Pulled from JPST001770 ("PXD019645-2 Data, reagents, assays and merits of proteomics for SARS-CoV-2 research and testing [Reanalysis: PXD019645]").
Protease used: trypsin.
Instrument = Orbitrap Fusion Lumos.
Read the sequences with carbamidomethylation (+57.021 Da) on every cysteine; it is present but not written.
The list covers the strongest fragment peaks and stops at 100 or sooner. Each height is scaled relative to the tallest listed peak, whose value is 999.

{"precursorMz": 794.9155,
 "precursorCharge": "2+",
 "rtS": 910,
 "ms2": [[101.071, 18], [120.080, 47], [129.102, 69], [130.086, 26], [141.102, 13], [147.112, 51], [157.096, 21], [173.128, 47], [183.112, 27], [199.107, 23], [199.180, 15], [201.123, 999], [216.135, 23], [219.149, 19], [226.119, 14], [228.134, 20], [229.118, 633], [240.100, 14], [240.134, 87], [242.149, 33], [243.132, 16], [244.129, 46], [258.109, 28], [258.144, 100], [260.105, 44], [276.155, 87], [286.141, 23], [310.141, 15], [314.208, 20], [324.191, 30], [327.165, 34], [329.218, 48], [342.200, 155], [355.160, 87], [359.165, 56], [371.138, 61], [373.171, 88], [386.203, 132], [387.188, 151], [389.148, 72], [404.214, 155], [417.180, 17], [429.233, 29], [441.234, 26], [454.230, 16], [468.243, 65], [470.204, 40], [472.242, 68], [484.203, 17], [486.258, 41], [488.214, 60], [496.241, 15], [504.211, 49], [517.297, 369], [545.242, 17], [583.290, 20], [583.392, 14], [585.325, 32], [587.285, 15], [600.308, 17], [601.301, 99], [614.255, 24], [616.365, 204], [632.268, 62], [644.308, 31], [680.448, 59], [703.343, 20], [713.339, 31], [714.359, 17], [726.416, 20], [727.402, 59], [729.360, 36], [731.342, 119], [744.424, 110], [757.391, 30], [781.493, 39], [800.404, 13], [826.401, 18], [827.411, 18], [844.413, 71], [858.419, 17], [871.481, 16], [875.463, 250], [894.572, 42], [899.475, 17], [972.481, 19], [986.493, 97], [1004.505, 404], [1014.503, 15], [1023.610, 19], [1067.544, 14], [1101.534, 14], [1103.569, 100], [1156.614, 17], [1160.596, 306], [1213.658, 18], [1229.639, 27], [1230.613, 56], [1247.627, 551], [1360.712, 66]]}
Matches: {"DIISGVEMQVLQEK": 0.99}
Mods: none
Calculated monoisotopic mass: 1587.8178 Da
Precursor error: -0.9 ppm
Matched intensity: 76%
Bonds covered: 12 of 13
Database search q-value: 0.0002
Measured neutral mass: 1587.816 Da
Peak identities: 201.123 = a2, 229.118 = b2, 1247.627 = y11, 1004.505 = y8, 517.297 = y4, 1160.596 = y10, 875.463 = y7, 616.365 = y5, 342.200 = b3, 404.214 = y3, 387.188 = y3-NH3, 386.203 = y3-H2O, 744.424 = y6, 1103.569 = y9, 258.144 = y2-H2O, 986.493 = y8-H2O, 373.171 = internal SGVE, 276.155 = y2, 389.148 = internal EMQ, 129.102 = y1-H2O, 1360.712 = y12, 468.243 = b5-H2O, 371.138 = internal EMQ-H2O, 488.214 = internal VEMQ, 727.402 = y6-NH3, 147.112 = y1, 244.129 = internal SGV, 260.105 = internal MQ, 486.258 = b5, 242.149 = internal LQ, 585.325 = b6, 324.191 = b3-H2O, 429.233 = b4, 258.109 = internal QE, 130.086 = y1-NH3, 286.141 = internal GVE, 157.096 = internal GV, 726.416 = y6-H2O, 314.208 = a3, 228.134 = internal QV, 101.071 = Q immonium, 417.180 = internal GVEM, 714.359 = b7, 226.119 = internal SGV-H2O